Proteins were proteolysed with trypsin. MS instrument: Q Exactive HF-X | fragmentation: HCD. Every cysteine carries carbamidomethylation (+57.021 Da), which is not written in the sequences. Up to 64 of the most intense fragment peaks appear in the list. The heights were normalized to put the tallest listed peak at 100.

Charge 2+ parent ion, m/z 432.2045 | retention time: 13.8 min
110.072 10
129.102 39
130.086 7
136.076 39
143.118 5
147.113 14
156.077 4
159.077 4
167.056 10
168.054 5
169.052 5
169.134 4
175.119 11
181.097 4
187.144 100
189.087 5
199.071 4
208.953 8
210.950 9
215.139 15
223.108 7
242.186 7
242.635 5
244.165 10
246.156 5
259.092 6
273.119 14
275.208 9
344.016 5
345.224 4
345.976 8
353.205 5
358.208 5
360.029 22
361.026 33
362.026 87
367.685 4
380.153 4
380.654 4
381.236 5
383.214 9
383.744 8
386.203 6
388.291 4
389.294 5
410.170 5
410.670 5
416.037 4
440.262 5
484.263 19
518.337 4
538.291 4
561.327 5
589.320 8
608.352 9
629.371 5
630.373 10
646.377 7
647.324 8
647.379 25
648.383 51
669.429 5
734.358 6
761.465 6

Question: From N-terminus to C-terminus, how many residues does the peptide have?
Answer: A total of 7 residues.

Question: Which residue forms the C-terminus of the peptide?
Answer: R, arginine.

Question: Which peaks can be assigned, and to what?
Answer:
110.072: imm H
136.076: imm Y
175.119: y1
189.087: a2
199.071: b2-H2O
242.635: y4 2+
246.156: y2
367.685: y6 2+
383.214: y3
484.263: y4
647.324: y5
734.358: y6

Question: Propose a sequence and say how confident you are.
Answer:
  [+42.0106]-SSYTHAR	99%